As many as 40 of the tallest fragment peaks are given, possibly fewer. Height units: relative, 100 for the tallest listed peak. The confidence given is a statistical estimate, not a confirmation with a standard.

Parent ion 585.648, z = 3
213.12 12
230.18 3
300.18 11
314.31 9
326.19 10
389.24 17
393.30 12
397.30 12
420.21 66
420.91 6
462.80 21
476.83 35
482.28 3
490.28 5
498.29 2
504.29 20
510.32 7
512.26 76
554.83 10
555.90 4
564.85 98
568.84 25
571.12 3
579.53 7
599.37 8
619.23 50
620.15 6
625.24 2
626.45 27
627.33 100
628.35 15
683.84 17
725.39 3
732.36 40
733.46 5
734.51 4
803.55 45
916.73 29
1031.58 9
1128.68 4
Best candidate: [TMT6plex]-YPHPDIAIN[Deamidated]DTIR - 0.99
Elemental formula: C76[13C]4H124N19[15N]O24
Share of listed intensity explained: 82%
Cleavages seen: 10 of 12
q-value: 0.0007
Precursor neutral mass: 1753.922 Da
Annotated peaks: 389.24 -> y3, 504.29 -> y4, 619.23 -> y5, 732.36 -> y6, 803.55 -> y7, 1031.58 -> y9, 1128.68 -> y10, 564.85 -> y10++, 393.30 -> b1, 490.28 -> b2, 627.33 -> b3, 314.31 -> b3++, 420.21 -> b5++, 476.83 -> b6++, 512.26 -> b7++, 568.84 -> b8++, 626.45 -> b9++, 683.84 -> b10++, 725.39 -> b11-H2O++, 599.37 -> a3, 620.15 -> y5 13C, 628.35 -> b3 13C, 733.46 -> y6 13C

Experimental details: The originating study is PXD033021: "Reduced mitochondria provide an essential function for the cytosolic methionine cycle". The sample derives from Paratrimastix pyriformis. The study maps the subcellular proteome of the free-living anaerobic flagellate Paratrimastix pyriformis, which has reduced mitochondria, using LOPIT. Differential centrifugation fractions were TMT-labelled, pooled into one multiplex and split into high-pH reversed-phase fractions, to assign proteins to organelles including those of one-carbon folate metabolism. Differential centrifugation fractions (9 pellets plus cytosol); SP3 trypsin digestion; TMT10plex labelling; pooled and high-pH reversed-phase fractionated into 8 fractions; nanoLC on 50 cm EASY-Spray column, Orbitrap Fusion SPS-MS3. Sample conditions: material: cells; tmt channels: differential centrifugation subcellular fractions (LOPIT). Protein cleavage by trypsin. MS/MS on Orbitrap Fusion, fragmentation by CID. Fragment masses are of low resolution, good to about 0.5 m/z.